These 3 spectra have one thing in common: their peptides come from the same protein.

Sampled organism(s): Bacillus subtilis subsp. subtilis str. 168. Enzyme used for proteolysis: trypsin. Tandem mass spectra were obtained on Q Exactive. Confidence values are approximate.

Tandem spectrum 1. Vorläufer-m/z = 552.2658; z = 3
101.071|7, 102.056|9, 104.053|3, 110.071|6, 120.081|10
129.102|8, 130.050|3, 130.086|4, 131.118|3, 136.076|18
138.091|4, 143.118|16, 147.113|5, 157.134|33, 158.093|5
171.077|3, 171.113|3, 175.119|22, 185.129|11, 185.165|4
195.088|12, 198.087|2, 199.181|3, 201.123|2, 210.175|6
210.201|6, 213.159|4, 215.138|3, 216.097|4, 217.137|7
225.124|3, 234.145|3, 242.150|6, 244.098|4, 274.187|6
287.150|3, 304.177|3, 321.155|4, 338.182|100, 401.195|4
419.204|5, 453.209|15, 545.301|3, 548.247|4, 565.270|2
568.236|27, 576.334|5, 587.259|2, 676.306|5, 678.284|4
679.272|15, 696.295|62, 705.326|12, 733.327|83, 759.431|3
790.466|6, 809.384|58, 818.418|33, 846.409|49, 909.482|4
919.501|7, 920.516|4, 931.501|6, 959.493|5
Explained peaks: imm. Q (101.071), imm. E (102.056), imm. F (120.081), imm. Y (136.076), GI-CO internal (143.118), y1-NH3 (158.093), GI internal (171.113), y1 (175.119), IQ internal (242.150), b2-NH3 (287.150), b2 (304.177), y2-NH3 (321.155), y2 (338.182), b3-H2O (401.195), b3 (419.204), y3 (453.209), b4 (548.247), y4 (568.236), b5 (676.306), y5-H2O (678.284), y5-NH3 (679.272), y5 (696.295), b6 (733.327), y6 (809.384), a7 (818.418), b7 (846.409), a8 (931.501), b8 (959.493)
Potential peptides:
1. FRDEQGIIQDDYR [99%]

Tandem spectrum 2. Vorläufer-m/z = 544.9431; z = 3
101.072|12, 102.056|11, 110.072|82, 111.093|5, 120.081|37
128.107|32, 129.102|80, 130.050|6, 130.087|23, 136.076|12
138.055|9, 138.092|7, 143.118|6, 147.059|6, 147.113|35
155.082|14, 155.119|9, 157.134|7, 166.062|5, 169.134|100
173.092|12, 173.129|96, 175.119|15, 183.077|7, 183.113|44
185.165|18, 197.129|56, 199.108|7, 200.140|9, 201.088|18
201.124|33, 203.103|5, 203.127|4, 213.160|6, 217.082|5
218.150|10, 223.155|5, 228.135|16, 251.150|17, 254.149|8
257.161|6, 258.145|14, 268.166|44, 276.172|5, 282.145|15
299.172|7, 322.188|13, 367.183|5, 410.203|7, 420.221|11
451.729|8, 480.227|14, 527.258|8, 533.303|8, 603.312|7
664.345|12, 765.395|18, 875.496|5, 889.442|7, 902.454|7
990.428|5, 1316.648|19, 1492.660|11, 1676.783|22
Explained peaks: imm. Q (101.072), a1 (102.056), imm. H (110.072), imm. F (120.081), a2 (173.092), y1 (175.119), b2-H2O (183.077), b2 (201.088), b3-H2O (282.145), AVQ internal (299.172), b4-H2O (410.203), y4 (420.221), y8++ (451.729), y5 (533.303), y11++ (603.312), y6 (664.345), y7 (765.395), y8 (902.454), y12-NH3 (1316.648)
Potential peptides:
1. EAVQVGFHTMLSSAR [99%]

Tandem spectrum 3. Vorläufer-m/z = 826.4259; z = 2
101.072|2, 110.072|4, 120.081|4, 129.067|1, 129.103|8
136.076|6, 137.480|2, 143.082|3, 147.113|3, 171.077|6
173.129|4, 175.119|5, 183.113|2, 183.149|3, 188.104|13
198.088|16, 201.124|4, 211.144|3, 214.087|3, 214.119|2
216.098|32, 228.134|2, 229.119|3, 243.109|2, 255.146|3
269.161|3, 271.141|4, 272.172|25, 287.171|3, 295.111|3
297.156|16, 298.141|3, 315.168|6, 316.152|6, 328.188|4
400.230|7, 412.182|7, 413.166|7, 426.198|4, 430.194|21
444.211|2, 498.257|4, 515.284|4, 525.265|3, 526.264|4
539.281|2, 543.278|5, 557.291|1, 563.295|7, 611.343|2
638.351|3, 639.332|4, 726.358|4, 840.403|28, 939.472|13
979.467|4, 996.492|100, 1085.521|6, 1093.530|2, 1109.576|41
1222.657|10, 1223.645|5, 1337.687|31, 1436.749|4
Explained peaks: imm. Q (101.072), imm. Y (136.076), TV-CO internal (173.129), y1 (175.119), TV-H2O internal (183.113), a2 (188.104), b2-H2O (198.088), TV internal (201.124), VN internal (214.119), b2 (216.098), DL internal (229.119), y2-NH3 (255.146), GVN internal (271.141), y2 (272.172), a3 (287.171), b3-H2O (297.156), b3-NH3 (298.141), b3 (315.168), TVD internal (316.152), VDL internal (328.188), y3 (400.230), b4-H2O (412.182), b4-NH3 (413.166), b4 (430.194), a5 (515.284), b5-H2O (525.265), b5 (543.278), y4 (563.295), b6-H2O (638.351), b6-NH3 (639.332), y5 (726.358), y6 (840.403), y7 (939.472), y8-NH3 (979.467), y8 (996.492), y9 (1109.576), y10 (1222.657), y11 (1337.687), y12 (1436.749)
Potential peptides:
1. NTVDLLGVNYYQPR [99%]

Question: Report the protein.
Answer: 6-phospho-beta-glucosidase GmuD (gmuD, O05508).

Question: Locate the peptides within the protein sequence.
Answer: EAVQVGFHTMLSSAR (193-207), NTVDLLGVNYYQPR (291-304), FRDEQGIIQDDYR (379-391).

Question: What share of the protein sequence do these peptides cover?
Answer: They cover 42 of 465 residues (9%).